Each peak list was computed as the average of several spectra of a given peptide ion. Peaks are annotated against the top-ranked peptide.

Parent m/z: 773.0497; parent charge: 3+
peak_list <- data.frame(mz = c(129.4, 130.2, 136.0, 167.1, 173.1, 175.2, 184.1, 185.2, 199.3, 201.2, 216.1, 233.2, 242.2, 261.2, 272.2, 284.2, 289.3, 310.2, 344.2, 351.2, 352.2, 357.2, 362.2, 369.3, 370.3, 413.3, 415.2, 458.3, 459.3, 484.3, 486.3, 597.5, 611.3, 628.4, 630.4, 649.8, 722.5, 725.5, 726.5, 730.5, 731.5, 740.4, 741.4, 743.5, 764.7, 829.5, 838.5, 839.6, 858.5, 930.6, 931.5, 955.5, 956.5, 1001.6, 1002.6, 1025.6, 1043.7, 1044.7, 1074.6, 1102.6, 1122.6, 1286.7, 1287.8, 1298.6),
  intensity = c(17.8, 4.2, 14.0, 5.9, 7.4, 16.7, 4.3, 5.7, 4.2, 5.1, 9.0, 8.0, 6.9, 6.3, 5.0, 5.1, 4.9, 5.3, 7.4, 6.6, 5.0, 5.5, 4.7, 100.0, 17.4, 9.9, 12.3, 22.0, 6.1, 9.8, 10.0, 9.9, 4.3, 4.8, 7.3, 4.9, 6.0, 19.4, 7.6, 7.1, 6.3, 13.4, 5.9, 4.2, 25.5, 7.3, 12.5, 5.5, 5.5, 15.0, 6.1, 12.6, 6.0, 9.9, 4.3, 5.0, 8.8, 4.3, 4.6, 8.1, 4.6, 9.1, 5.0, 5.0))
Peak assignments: y1 at 175.2; y2 at 272.2; y3 at 369.3; y3++ at 185.2; y4 at 484.3; y5 at 597.5; y6 at 725.5; y7 at 838.5; y8 at 1001.6; y9 at 1102.6; b2 at 216.1; b6 at 628.4; b9 at 955.5; b13++ at 740.4; y3-H2O at 351.2; b2-NH3 at 199.3; b6-NH3 at 611.3; b12-H2O at 1298.6; b12-H2O++ at 649.8; y6 13C at 726.5; y7 13C at 839.6; b9 13C at 956.5; y8 13C at 1002.6
Top hit: SKPGEEPTEPYTYLQLDPPR, probability 99%
Calculated mass: 2316.1274 Da
Share of listed intensity explained: 46%
Backbone bonds with an ion: 12 of 19

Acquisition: Material from Zea mays was analysed. Peptides were fragmented with HCD. Fragments were measured at unit resolution, so match them within 0.5 m/z.